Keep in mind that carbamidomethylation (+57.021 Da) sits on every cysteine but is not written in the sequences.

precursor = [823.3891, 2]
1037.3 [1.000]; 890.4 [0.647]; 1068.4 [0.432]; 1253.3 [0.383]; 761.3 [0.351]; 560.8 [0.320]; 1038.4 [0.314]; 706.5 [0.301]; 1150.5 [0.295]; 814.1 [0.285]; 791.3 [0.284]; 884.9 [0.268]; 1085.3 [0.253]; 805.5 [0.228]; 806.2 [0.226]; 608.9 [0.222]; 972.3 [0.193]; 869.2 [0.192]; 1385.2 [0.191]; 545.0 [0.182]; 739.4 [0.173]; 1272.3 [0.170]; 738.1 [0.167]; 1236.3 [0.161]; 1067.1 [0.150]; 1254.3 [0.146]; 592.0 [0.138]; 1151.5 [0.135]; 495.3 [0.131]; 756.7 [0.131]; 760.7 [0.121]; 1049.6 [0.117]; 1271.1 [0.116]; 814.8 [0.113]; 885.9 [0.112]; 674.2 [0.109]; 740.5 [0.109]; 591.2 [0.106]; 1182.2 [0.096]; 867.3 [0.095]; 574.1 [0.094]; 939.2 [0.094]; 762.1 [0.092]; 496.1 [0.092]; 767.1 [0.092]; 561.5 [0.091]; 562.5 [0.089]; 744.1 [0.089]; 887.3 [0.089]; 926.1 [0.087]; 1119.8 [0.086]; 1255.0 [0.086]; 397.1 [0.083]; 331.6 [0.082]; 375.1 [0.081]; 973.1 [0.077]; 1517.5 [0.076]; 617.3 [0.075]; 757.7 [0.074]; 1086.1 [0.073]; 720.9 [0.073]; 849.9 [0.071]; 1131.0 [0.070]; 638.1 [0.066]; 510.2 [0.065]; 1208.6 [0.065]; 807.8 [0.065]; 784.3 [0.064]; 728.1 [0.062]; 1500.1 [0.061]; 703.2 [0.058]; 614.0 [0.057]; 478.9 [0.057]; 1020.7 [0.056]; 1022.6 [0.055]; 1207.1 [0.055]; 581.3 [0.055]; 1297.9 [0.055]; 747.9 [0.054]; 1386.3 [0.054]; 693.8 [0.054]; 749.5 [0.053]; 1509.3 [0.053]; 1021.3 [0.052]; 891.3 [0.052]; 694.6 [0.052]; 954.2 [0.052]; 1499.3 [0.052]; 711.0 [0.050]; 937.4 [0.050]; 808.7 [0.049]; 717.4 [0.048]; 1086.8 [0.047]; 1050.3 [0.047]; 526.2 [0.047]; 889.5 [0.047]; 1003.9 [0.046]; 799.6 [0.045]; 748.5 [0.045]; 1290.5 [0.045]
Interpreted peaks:
  375.1 y3 +NNK
  560.8 y4 +W
  674.2 y5 +L
  761.3 y6 +S
  890.4 y7 +E
  1037.3 y8 +F
  1150.5 y9 +I
  706.5 y11^2+ +NM(+15.99)
  608.9 b5
  972.3 b8 +FES
  1085.3 b9 +L
  478.9 b4-NH3
  591.2 b5-H2O
  592.0 b5-NH3
  738.1 b6-H2O
  867.3 b7-H2O
  954.2 b8-H2O
  1068.4 b9-NH3
  1253.3 b10-H2O
  581.3 a5
  814.1 precursor-H2O^2+
  762.1 y6 isotope
  891.3 y7 isotope
  1038.4 y8 isotope
  1151.5 y9 isotope
  1254.3 b10-H2O isotope
Top candidate: FSNM(+15.99)IFESLWNNK
ID confidence: 0.99
Alternatives: n/a
Modified residues: oxidation on M4; Precursor mass error: +1.8 ppm; Cleavages seen: 8 of 12; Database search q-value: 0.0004; Species: Trichococcus patagoniensis; Measured neutral mass: 1644.764 Da; Order not shown by the fragments: F1-S2, N3-M4, N11-K13

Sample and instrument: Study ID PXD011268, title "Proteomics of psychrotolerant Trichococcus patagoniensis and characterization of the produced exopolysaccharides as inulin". The sample was obtained from Trichococcus patagoniensis. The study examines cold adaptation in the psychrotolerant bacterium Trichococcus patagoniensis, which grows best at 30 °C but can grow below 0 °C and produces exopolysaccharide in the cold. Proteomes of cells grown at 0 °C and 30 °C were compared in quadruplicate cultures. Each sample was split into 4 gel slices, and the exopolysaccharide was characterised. Recorded for this sample: strain: DSM 18806T; material: cells; treatment: growth at 30 °C; extract: French press lysate, in-gel tryptic digest; fraction: gel slice b. The peptides come from proteins digested with trypsin. The fragmentation method was CID, and the measurements were made on LTQ Orbitrap. Low-resolution MS/MS; allow 0.5 m/z on fragment masses.